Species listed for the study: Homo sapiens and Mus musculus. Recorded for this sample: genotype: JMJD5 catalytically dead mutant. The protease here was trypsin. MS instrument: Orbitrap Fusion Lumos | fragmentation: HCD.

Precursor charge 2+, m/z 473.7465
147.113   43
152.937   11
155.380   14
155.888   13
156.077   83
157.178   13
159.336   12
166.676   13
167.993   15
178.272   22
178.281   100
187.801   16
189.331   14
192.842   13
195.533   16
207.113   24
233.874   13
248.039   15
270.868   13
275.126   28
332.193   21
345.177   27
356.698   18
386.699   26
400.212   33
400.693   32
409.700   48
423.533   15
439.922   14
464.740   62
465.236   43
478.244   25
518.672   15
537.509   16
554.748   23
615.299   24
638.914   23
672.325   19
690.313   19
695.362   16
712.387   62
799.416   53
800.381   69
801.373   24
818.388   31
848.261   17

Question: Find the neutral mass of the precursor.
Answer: It is 945.478 Da, since (m/z − 1.00728) × 2 gives that value.

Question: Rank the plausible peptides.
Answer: FSSRHGQK, very strong, 99%

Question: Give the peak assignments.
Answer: y1 at 147.11; a2 at 207.11; y3 at 332.19; y6^2 at 356.70; y7^2 at 400.21; b7^2 at 400.69; precursor-H2O^2 at 464.74; precursor-NH3^2 at 465.24; b4 at 478.24; b5 at 615.30; b6 at 672.33; y6-NH3 at 695.36; y6 at 712.39; y7 at 799.42; b7 at 800.38